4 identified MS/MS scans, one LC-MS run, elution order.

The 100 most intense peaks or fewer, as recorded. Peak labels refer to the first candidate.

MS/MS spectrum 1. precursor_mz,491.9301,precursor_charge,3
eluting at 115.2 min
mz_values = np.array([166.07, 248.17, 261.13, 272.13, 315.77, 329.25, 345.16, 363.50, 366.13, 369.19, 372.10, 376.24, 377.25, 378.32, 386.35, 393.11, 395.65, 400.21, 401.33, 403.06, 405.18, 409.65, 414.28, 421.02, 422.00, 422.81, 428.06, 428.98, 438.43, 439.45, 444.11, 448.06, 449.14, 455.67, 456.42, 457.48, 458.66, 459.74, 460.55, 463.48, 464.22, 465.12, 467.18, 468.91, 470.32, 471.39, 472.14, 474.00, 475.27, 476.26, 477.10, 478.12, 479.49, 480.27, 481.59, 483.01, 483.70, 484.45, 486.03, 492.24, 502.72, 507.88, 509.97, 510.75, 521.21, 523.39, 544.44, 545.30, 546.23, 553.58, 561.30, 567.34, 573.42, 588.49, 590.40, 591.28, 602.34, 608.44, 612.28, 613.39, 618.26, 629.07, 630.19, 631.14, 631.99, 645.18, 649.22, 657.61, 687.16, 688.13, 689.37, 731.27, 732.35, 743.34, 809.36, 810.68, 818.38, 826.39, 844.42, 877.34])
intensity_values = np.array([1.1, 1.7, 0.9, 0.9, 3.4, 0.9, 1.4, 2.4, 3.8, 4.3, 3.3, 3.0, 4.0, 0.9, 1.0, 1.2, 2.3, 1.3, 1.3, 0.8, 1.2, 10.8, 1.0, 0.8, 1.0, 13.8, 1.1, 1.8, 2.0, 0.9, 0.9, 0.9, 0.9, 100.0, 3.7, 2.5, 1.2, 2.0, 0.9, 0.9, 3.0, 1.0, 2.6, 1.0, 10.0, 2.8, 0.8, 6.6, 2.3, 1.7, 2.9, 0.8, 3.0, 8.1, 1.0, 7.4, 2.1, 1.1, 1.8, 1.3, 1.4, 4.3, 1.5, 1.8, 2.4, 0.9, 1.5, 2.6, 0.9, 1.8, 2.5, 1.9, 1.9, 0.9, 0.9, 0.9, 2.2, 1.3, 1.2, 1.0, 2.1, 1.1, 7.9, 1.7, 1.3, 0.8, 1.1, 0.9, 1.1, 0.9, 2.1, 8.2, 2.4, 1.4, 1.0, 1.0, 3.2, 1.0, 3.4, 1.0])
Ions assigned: 315.77 y5(2+), 369.19 y3, 372.10 y6(2+), 422.81 b5(2+), 470.32 y4, 471.39 y4 iso1, 618.26 b3, 630.19 y5, 631.14 y5 iso1, 731.27 b4, 732.35 b4 iso1, 844.42 b5
Candidate: [+229.1629]-C[+57.0215]VEILC[+57.0215]TPPR
Posterior probability: 90%
Other candidates: n/a
Source protein: Complement factor H (Cfh, P06909)
Organism: Mus musculus

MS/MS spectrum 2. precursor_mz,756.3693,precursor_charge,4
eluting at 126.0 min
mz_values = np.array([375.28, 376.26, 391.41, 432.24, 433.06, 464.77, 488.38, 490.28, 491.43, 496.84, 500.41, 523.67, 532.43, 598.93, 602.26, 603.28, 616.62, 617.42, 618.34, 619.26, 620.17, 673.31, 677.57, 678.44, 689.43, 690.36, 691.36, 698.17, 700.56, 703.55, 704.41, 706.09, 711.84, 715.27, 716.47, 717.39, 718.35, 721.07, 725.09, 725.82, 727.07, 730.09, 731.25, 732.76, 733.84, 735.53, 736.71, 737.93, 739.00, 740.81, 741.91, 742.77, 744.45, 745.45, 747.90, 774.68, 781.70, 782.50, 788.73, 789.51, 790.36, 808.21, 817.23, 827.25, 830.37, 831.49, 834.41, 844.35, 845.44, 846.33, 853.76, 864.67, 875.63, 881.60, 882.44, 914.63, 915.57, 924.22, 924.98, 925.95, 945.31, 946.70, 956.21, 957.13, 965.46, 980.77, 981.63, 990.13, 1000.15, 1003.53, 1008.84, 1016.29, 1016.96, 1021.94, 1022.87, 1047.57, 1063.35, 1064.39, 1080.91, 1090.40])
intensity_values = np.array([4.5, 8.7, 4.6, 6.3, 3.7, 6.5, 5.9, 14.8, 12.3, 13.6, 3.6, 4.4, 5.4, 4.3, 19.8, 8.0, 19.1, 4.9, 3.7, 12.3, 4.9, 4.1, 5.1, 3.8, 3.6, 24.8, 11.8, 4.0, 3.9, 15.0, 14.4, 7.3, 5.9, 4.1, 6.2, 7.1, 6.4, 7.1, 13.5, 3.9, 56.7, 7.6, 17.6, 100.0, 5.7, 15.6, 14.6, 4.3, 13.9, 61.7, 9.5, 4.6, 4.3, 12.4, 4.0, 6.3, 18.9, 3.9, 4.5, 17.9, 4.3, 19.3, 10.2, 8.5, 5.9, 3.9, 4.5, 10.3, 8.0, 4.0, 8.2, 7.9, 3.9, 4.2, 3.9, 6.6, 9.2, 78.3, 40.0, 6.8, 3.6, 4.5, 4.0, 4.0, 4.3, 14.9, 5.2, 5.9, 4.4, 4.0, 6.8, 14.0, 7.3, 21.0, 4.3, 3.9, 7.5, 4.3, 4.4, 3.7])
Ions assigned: 432.24 y3, 602.26 y5 or b4, 616.62 y16(3+), 727.07 b18(3+), 731.25 y6, 844.35 y7, 924.22 y16(2+), 980.77 y17(2+), 1016.29 y18(2+), 1021.94 b17(2+), 1063.35 b8, 1064.39 b8 iso1
Candidate: [+229.1629]-DAADM[+15.9949]NEALPGERPDTIHLEGLPC[+57.0215]R
Posterior probability: 99%
Other candidates: n/a
Source protein: A-kinase anchoring protein 17A (Akap17a, A0AAA9WW07)
Organism: Mus musculus

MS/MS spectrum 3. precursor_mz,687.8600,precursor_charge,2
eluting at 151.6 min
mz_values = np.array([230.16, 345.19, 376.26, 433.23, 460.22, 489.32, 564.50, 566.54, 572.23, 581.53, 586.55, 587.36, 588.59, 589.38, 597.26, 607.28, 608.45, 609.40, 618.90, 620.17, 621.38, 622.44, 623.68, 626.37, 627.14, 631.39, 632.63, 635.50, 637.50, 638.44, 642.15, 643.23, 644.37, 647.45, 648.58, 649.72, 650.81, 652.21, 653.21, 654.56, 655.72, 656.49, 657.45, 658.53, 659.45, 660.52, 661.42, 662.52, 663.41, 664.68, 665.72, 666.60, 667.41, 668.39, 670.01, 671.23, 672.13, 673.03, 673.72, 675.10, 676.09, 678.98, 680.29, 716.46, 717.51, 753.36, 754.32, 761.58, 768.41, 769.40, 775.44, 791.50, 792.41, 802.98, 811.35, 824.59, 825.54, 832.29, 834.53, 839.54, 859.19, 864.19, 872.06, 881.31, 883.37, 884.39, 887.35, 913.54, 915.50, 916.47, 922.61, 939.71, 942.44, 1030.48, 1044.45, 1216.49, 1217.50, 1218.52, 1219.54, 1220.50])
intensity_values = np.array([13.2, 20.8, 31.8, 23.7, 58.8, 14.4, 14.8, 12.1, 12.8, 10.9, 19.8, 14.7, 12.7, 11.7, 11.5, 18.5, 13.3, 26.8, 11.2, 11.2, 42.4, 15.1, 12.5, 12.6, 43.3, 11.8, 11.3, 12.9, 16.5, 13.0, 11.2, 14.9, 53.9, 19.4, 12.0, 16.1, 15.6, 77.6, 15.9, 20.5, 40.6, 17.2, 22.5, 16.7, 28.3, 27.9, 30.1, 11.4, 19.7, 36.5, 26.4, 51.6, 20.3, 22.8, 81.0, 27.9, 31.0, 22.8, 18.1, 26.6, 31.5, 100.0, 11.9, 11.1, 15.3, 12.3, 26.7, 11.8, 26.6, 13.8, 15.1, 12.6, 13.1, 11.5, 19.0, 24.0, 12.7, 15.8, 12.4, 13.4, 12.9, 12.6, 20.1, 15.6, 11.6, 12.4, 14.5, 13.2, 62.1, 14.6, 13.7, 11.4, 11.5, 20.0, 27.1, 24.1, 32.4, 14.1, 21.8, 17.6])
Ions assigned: 345.19 b1, 376.26 y1, 433.23 y2, 460.22 b2, 607.28 b3, 621.38 y4, 622.44 y4 iso1, 678.98 precursor-18(2+), 754.32 b4, 768.41 y5, 769.40 y5 iso1, 811.35 b5, 915.50 y6, 916.47 y6 iso1, 942.44 b6, 1030.48 y7
Candidate: [+229.1629]-DDFFGMGK[+229.1629]
Posterior probability: 99%
Other candidates: n/a
Source protein: C-Jun-amino-terminal kinase-interacting protein 3 (Mapk8ip3, Q9ESN9)
Organism: Mus musculus

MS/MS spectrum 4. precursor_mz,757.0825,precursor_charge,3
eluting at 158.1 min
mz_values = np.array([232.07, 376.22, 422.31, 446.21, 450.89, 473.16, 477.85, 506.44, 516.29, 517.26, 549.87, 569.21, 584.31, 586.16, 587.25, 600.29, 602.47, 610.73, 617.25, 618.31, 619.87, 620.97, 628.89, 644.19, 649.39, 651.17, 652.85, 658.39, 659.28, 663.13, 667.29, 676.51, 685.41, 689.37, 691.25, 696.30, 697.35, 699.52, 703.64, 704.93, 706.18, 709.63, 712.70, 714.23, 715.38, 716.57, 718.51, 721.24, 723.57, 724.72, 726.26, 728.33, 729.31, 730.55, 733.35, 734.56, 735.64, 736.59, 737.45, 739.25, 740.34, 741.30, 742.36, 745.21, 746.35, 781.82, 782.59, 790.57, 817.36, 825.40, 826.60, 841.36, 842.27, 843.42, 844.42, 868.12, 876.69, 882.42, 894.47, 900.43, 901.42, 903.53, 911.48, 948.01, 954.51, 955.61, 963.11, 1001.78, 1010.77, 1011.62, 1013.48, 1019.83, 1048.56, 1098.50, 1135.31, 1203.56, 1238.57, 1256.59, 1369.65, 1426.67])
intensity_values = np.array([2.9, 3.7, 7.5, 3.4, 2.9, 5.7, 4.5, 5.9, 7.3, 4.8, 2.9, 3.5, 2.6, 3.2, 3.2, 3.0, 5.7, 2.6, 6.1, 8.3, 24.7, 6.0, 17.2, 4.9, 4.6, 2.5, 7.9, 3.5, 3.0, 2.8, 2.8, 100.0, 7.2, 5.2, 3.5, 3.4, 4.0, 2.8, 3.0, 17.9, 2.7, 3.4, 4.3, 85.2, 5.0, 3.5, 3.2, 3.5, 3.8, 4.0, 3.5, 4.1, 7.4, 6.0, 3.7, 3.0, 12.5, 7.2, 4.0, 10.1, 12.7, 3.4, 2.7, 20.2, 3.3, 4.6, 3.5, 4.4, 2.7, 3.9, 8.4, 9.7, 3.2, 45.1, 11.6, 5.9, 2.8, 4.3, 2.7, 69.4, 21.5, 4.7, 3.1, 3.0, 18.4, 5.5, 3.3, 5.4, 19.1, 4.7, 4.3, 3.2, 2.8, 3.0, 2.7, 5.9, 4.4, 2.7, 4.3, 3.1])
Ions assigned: 232.07 y2, 446.21 y4, 516.29 b3, 600.29 y6-18, 618.31 y6, 619.87 b11-18(2+), 628.89 b11(2+), 658.39 y15(2+), 676.51 b12-18(2+), 689.37 y7, 704.93 b13-18(2+), 714.23 b13(2+), 729.31 y8-17, 825.40 y9-18, 826.60 b16(2+), 841.36 b6, 842.27 b6 iso1, 843.42 y9, 844.42 y9 iso1, 882.42 y10-18, 900.43 y10, 901.42 y10 iso1, 954.51 b7, 955.61 b7 iso1, 1010.77 b20-18(2+), 1013.48 y11, 1098.50 b9, 1238.57 b11-18, 1256.59 b11, 1369.65 b12, 1426.67 b13
Candidate: [+229.1629]-TGQPDLLGSGTLGPGATATLGR
Posterior probability: 99%
Other candidates: n/a
Source protein: Protein eva-1 homolog B (Eva1b, Q8K2Y3)
Organism: Mus musculus

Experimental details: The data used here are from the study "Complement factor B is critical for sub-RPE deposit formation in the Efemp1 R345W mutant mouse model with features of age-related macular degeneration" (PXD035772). Material from Mus musculus was analysed. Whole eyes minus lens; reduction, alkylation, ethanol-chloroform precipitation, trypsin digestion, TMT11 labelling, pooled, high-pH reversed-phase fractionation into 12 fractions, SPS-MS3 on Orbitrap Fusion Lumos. Enzyme used for proteolysis: trypsin. For these measurements the instrument was Orbitrap Fusion Lumos and fragmentation was done by CID. Fragments were measured at unit resolution, so match them within 0.5 m/z.